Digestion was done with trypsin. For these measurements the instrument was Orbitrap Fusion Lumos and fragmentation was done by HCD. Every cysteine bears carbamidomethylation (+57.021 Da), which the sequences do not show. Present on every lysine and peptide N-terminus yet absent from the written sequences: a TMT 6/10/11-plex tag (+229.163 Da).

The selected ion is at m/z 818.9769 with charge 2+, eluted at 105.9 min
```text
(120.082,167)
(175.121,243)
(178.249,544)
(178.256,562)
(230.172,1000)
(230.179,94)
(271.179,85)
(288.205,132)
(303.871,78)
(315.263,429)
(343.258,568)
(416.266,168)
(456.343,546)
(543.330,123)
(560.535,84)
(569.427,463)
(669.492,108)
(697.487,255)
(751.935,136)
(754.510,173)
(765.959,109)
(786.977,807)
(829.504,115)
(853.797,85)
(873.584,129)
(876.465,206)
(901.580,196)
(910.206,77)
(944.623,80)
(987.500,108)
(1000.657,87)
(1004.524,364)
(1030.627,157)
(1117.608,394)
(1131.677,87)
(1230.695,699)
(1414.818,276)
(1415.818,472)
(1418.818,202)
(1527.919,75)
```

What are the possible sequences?
ILIQGFETAM(+15.99)LR
How sure: 99%
Alternatives: none in contention

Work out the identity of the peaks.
[(230.172, "whole tag"), (786.977, "parent-CH4SO^2"), (1230.695, "y11-CH4SO"), (343.258, "b1"), (456.343, "b2"), (569.427, "b3"), (315.263, "a1"), (1117.608, "y10-CH4SO"), (1004.524, "y9-CH4SO"), (697.487, "b4"), (175.121, "y1"), (876.465, "y8-CH4SO"), (901.580, "b6"), (754.510, "b5"), (120.082, "imm. F"), (1030.627, "b7"), (288.205, "y2"), (873.584, "a6"), (543.330, "y5-CH4SO"), (669.492, "a4"), (1131.677, "b8"), (271.179, "y2-NH3")]

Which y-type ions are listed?
y1 and y2.

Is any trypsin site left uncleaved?
Zero missed sites.

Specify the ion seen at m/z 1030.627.
That's b7 at m/z 1030.627, in other words the first 7 residues (ILIQGFE), charge 1+.